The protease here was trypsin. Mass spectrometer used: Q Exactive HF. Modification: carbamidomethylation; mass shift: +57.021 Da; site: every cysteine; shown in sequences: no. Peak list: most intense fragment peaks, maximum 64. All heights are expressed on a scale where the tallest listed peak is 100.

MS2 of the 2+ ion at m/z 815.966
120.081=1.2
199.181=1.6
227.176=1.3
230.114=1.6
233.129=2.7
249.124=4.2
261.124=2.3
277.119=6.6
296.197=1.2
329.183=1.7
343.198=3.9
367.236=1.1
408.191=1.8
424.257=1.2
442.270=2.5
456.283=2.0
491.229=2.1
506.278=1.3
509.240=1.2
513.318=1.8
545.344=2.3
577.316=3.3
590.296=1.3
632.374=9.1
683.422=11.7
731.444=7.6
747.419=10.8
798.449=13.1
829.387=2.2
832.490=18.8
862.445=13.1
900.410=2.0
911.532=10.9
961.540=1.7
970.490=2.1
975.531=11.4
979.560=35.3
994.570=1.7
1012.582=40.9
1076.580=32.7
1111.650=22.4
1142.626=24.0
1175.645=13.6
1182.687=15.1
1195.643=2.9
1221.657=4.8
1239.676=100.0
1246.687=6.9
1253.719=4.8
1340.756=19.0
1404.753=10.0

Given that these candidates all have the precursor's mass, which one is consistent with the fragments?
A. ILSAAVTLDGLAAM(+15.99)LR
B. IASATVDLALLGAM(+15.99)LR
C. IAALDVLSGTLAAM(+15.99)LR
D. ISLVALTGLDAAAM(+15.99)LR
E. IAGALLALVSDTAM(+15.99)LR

Candidate A, ILSAAVTLDGLAAM(+15.99)LR. Matched b and y fragment ions: 11 for A, 2 for B, 2 for C, 2 for D and 1 for E.

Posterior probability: 99%
Marked peaks: 199.18 -> a(2), 227.18 -> b(2), 230.11 -> internal-SAA, 296.20 -> b(3)-H2O, 329.18 -> internal-SAAV, 343.20 -> internal-LSAA, 367.24 -> b(4)-H2O, 456.28 -> b(5), 506.28 -> y(4), 513.32 -> y(5)-CH4SO, 577.32 -> y(5), 683.42 -> y(7)-CH4SO, 747.42 -> y(7), 798.45 -> y(8)-CH4SO, 862.45 -> y(8), 911.53 -> y(9)-CH4SO, 975.53 -> y(9), 1012.58 -> y(10)-CH4SO, 1076.58 -> y(10), 1111.65 -> y(11)-CH4SO, 1175.65 -> y(11), 1182.69 -> y(12)-CH4SO, 1246.69 -> y(12), 1253.72 -> y(13)-CH4SO, 1340.76 -> y(14)-CH4SO, 1404.75 -> y(14)
Likely also present: FEIPYFTVSGITVR (2+), giving 277.12 -> b(2), 545.34 -> y(5), 632.37 -> y(6), 731.44 -> y(7), 832.49 -> y(8), 979.56 -> y(9), 1142.63 -> y(10), 1239.68 -> y(11)